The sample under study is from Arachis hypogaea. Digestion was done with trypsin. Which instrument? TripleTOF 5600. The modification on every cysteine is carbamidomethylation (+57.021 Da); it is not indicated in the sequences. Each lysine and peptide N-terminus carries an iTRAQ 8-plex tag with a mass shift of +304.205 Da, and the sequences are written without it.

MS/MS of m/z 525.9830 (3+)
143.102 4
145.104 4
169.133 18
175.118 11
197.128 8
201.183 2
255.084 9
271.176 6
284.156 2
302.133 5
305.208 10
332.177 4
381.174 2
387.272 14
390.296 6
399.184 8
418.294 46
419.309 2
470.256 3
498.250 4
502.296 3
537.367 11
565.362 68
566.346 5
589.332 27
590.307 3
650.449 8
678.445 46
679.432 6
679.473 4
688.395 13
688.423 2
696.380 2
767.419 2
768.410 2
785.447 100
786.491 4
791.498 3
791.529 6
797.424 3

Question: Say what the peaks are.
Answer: 169.133 PV-CO internal; 175.118 y1; 197.128 PV internal; 271.176 y2-NH3; 302.133 VSD internal; 305.208 tag ion; 387.272 y3; 390.296 a1; 399.184 PVSD internal; 418.294 b1; 498.250 PVSDV internal; 502.296 y4; 537.367 a2; 565.362 b2; 589.332 y5; 650.449 a3; 678.445 b3; 688.395 y6; 785.447 y7; 791.529 b4

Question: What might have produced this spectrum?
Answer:
1) IFLIPVSDVIR | 99%

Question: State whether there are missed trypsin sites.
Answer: Missed cleavages: none.